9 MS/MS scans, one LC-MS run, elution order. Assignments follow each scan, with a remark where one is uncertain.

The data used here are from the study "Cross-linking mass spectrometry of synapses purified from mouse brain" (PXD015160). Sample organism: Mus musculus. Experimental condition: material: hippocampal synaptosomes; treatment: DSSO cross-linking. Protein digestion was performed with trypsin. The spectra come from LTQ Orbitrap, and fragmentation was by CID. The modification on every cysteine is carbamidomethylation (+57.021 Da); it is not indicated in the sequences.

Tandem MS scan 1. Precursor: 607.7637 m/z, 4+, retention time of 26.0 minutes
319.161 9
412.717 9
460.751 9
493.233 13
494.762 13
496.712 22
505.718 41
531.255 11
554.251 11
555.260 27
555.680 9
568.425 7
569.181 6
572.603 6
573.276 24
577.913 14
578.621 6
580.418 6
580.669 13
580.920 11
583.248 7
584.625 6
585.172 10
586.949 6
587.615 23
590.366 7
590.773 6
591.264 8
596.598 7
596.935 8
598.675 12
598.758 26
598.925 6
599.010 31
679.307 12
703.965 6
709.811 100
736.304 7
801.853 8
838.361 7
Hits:
#1 ERETGRENTDTEPSM[+15.9949]SCIN[+0.9840]GK (confidence 55%)
Observed mass: 2427.026 Da
Ion assignments:
- y_3, 319.16
- y_9-H2O++, 496.71
- y_9++, 505.72
- y_6, 679.31
- b_18+++, 703.97
- b_12++, 709.81
- b_14++, 801.85

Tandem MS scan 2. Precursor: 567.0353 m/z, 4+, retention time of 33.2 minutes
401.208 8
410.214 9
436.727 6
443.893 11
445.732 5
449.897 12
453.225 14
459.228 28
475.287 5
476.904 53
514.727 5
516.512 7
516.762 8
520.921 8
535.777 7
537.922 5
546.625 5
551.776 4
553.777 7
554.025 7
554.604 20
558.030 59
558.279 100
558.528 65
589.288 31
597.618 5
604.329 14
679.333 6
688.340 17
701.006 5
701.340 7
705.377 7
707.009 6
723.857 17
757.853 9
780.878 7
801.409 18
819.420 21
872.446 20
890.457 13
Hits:
#1 PSHGVRVENSNPTANTEQTVK (confidence 90%)
Formula: C93H153N31O35 | Precursor mass error: -1.1 ppm | Explained intensity: 43% | Species: Mus musculus | Observed mass: 2264.112 Da
Ion assignments:
- y_7-H2O++, 401.21
- y_7++, 410.21
- y_8-H2O++, 436.73
- y_8++, 445.73
- b_13+++, 459.23
- y_4, 475.29
- b_15+++, 520.92
- y_10-H2O++, 535.78
- b_16+++, 554.60
- b_11++, 589.29
- b_17+++, 597.62
- y_5, 604.33
- b_13-H2O++, 679.33
- b_13++, 688.34
- y_6, 705.38
- b_20+++, 707.01
- b_14++, 723.86
- y_14-H2O++, 757.85
- b_15++, 780.88
- y_7-H2O, 801.41
- y_7, 819.42
- y_8-H2O, 872.45
- y_8, 890.46

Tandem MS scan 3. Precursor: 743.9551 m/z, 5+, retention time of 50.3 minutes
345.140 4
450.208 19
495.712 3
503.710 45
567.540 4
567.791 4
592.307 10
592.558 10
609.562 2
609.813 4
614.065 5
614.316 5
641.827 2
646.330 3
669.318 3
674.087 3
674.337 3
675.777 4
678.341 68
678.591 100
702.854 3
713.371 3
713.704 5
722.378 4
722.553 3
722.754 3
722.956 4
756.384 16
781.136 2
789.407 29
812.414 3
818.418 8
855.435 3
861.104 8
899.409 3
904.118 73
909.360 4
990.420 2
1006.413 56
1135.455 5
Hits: no reliable match
Observed mass: 3714.739 Da

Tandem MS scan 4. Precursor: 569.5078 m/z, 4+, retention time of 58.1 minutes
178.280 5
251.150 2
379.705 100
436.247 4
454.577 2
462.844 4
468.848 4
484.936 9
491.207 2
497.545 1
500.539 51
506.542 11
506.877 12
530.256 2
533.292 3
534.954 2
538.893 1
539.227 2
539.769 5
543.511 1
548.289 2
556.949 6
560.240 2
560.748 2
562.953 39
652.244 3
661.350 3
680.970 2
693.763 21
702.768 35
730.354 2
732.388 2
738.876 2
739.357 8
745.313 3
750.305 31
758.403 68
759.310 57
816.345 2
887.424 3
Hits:
#1 LHCSHCDETYTLPQN[+0.9840]GTIK (confidence 80%)
Observed mass: 2274.002 Da
Ion assignments:
- b_2, 251.15
- y_7++, 379.71
- y_8++, 436.25
- b_11+++, 468.85
- b_12+++, 506.54
- b_12+++ isotope, 506.88
- y_5, 533.29
- b_13+++, 538.89
- b_13+++ isotope, 539.23
- b_10++, 652.24
- y_6, 661.35
- b_11-H2O++, 693.76
- b_11++, 702.77
- b_12-H2O++, 750.31
- y_7, 758.40
- b_12++, 759.31

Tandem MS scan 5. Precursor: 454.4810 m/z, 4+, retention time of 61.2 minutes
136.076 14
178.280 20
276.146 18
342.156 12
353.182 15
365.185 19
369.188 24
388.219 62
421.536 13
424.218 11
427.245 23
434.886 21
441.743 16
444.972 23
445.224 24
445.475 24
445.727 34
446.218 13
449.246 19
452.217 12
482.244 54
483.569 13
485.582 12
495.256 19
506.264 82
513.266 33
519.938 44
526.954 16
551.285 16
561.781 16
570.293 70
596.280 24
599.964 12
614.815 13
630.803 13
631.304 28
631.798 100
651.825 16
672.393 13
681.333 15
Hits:
#1 Q[+0.9840]QLAAYQEEAERLHK (confidence 60%)
#2 QQ[+0.9840]LAAYQEEAERLHK (confidence 25%)
Species: Mus musculus | Observed mass: 1813.895 Da
Ion assignments, assuming the first:
- Y immonium, 136.08
- b_3-H2O, 353.18
- b_4-H2O, 424.22
- y_10+++, 434.89
- y_7++, 441.74
- y_12+++, 482.24
- b_5-H2O, 495.26
- y_8++, 506.26
- b_5, 513.27
- y_13+++, 519.94
- y_9-NH3++, 561.78
- y_9++, 570.29
- y_10++, 651.83

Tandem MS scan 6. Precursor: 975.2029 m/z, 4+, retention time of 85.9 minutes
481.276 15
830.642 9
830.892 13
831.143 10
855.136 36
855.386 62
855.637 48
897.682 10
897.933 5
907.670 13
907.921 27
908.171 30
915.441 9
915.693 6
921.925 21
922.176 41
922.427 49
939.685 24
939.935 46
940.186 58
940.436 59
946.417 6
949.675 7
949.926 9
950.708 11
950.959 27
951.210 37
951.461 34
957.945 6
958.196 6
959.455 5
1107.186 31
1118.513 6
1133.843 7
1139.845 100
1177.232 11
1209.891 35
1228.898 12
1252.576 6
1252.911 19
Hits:
#1 AAAGPLPPIS[+79.9663]ADTRDQFGSSHSLPEVQQHM[+15.9949]REESR (confidence 15%)
#2 AAAGPLPPISADTRDQFGSSHSLPEVQQHM[+15.9949]REES[+79.9663]R (confidence 10%)
#3 AAAGPLPPISADTRDQFGSSHS[+79.9663]LPEVQQHM[+15.9949]REESR (confidence 10%)
#4 AAAGPLPPISADTRDQFGS[+79.9663]SHSLPEVQQHM[+15.9949]REESR (confidence 10%)
Observed mass: 3896.782 Da
Ion assignments, assuming the first:
- b_6, 481.28
- y_32++++, 921.93
- y_32++++ isotope, 922.18
- y_32++++ 2nd isotope, 922.43
- y_33++++, 939.69
- y_33++++ isotope, 939.94
- y_33++++ 2nd isotope, 940.19
- y_33++++ 3rd isotope, 940.44
- precursor-H3PO4++++, 950.71
- precursor-H3PO4++++ isotope, 950.96
- precursor-H3PO4++++ 2nd isotope, 951.21
- precursor-H3PO4++++ 3rd isotope, 951.46
- b_19-H2O++, 957.95
- y_29+++, 1139.85
- y_31+++, 1209.89
- y_32+++, 1228.90
- y_33+++, 1252.58
- y_33+++ isotope, 1252.91

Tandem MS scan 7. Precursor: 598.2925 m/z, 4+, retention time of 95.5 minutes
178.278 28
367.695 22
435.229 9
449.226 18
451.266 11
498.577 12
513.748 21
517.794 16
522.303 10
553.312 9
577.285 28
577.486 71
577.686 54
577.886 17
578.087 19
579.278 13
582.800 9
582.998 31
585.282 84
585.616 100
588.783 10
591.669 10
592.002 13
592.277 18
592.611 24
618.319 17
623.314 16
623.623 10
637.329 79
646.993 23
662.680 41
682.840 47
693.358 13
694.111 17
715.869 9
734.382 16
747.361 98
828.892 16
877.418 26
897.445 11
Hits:
#1 HTLVADPYEEAW[+31.9898]NQM[+15.9949]LLRR (confidence 35%)
Observed mass: 2389.141 Da
Ion assignments:
- b_7++, 367.70
- b_8++, 449.23
- b_4, 451.27
- y_11+++, 498.58
- b_9++, 513.75
- b_5, 522.30
- y_8++, 582.80
- y_13+++, 585.28
- y_13+++ isotope, 585.62
- y_9++, 618.32
- y_14+++, 623.62
- b_6, 637.33
- y_10++, 682.84
- b_7, 734.38
- y_11++, 747.36
- y_12++, 828.89
- y_13++, 877.42
- b_8, 897.45

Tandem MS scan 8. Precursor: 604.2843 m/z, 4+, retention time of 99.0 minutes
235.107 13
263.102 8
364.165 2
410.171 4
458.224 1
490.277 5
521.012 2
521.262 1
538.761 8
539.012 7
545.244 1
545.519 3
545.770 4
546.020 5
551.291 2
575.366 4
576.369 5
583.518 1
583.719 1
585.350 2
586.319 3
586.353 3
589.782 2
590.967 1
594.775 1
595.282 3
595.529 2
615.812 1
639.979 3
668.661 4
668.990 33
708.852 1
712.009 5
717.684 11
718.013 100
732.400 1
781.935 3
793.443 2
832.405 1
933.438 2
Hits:
#1 DFFSM[+15.9949]KPEWENLNQSN[+0.9840]VRR (confidence 25%)
#2 DFFSM[+15.9949]KPEWEN[+0.9840]LNQSNVRR (confidence 20%)
#3 DFFSM[+15.9949]KPEWENLN[+0.9840]QSNVRR (confidence 20%)
#4 DFFSM[+15.9949]KPEWENLNQ[+0.9840]SNVRR (confidence 15%)
Species: Mus musculus | Observed mass: 2413.108 Da
Ion assignments, assuming the first:
- a_2, 235.11
- b_2, 263.10
- b_3, 410.17
- y_17++++, 538.76
- y_17++++ isotope, 539.01
- y_9++, 551.29
- y_14+++, 590.97
- y_10++, 615.81
- y_15+++, 639.98
- y_16+++, 668.99
- y_11++, 708.85
- y_17+++, 718.01

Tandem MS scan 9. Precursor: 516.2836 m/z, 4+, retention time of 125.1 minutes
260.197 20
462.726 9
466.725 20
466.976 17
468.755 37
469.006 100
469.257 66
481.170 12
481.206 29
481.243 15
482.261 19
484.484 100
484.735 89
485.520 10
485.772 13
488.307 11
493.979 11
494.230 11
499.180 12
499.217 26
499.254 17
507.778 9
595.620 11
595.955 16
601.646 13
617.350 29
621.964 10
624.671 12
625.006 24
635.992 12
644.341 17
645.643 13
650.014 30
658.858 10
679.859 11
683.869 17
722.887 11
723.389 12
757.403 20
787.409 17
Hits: none found
Observed mass: 2061.105 Da